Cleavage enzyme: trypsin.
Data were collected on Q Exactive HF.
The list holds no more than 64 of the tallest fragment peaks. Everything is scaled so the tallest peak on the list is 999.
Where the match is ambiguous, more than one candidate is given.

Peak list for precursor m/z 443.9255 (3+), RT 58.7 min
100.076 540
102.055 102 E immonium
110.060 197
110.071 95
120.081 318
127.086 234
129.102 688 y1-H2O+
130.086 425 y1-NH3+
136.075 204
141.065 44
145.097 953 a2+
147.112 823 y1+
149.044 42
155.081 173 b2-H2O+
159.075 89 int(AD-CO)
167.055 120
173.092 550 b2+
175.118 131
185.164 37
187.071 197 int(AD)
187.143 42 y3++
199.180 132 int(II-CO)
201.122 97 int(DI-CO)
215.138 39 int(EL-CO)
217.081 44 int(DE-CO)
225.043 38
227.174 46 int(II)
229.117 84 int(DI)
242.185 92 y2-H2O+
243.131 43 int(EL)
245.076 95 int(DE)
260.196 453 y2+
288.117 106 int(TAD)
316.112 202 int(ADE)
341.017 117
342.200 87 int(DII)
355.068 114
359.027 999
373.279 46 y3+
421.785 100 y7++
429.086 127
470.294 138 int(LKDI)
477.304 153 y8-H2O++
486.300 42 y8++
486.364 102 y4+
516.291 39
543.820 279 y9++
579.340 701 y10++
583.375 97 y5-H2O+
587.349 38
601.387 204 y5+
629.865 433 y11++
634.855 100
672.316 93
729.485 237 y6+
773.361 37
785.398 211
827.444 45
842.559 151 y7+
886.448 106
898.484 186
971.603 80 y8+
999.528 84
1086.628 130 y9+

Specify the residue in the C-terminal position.
Lysine, written K.

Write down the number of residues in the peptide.
The peptide has 12 residues.

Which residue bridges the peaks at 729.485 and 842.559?
Here the gap is 113.074, a match for leucine or isoleucine (L/I) with its residue mass of 113.084.

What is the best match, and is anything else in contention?
ATADELKDIIIK - 99%

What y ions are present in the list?
y1, y2, y3, y4, y5, y6, y7, y8, y9, y10 and y11.

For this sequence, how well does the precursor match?
By calculation the m/z is 443.9257, which means an error of -0.3 ppm.